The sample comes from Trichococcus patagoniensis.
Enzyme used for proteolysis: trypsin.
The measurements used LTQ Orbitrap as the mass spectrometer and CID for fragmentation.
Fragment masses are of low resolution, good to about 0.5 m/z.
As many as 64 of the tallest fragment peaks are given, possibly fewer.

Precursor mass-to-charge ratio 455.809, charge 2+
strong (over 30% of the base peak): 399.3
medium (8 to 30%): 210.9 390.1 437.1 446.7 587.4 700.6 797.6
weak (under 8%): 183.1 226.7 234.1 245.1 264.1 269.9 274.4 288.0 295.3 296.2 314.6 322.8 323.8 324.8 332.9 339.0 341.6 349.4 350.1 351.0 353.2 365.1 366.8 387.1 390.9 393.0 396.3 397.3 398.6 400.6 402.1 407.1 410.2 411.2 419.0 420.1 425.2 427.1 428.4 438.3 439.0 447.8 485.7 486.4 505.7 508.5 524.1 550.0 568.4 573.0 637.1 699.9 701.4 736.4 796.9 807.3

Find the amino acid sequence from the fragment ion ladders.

With m/z 455.809 and charge 2+, the precursor has a neutral mass of 909.603 Da.

y ions: C-terminus first, starting mass water plus a proton (19.018):
y 387.1: +368.1 = an open gap
y 587.4: +200.3 = a mass that would fit A + E, or L/I + S, or T + V
y 700.6: +113.2 = L/I
y 797.6: +97.0 = P
Between the last y ion and the whole peptide (MH+): 113.0 = L/I

b series (read from the N-terminus; start 1.007, a proton):
b2 210.9: +209.9 = a mass that would fit L/I + P
b4 425.2: +214.3 = a mass that would fit D + V, or L/I + T
b 736.4: +311.2 = an open gap
Interval from the last b ion to the full peptide (MH+ less H2O): 156.2 = R

b 425.2 plus y 587.4 differs from the neutral mass plus two protons by 101.0 = T
b 425.2 plus y 387.1 differs from the neutral mass plus two protons by 99.3 = V
b 736.4 plus y 387.1 differs from the neutral mass plus two protons by 211.9 = a mass that would fit D + P, or L/I + V

The steps fix LPLTV{211.9}R, where a mass stands for residues that they leave open. Each L may be isoleucine.

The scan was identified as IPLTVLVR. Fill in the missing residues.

211.9 Da is LV, whose residues add up to 212.152.
Peptide mass: 909.601 Da (calculated).

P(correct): 99%
Identified fragments: 183.1: a2, 210.9: b2, 296.2: a3, 387.1: y3, 399.3: y7(2+), 425.2: b4, 446.7: precursor-18(2+), 587.4: y5, 700.6: y6, 736.4: b7, 797.6: y7